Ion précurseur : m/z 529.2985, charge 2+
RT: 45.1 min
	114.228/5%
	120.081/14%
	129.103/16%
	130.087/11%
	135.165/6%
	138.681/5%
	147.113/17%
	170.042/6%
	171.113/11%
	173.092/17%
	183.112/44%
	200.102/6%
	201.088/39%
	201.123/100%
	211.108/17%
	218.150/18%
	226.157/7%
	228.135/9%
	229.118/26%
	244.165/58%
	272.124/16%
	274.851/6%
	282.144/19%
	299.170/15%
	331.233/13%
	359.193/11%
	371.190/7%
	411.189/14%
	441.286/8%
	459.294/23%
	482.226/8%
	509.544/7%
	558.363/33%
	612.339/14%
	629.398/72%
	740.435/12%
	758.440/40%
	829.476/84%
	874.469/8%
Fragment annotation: y1 (147.113) | y2 (218.150) | y3 (331.233) | y4 (459.294) | y5 (558.363) | y6 (629.398) | y7 (758.440) | y8 (829.476) | b2 (229.118) | y1-H2O (129.103) | y1-NH3 (130.087) | y7-H2O (740.435) | b2-H2O (211.108) | b3-H2O (282.144) | b4-H2O (411.189) | b5-H2O (482.226) | a2 (201.123) | internal-VA (171.113) | internal-AE-CO (173.092) | internal-AE (201.088) | internal-VQ (228.135) | internal-AEA (272.124) | internal-AVQ (299.170) | internal-VAEA (371.190)
Best hit: EVAEAVQIAK
ID confidence: 0.99
Modified residues: none | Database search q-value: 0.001

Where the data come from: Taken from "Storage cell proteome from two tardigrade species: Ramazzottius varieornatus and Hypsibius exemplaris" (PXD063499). Species listed for the study: Ramazzottius varieornatus and Hypsibius exemplaris. Recorded for this sample: material: storage cells; treatment: starved 48 h. Cleavage enzyme: trypsin. Instrument = Orbitrap Exploris 480; fragmentation = HCD.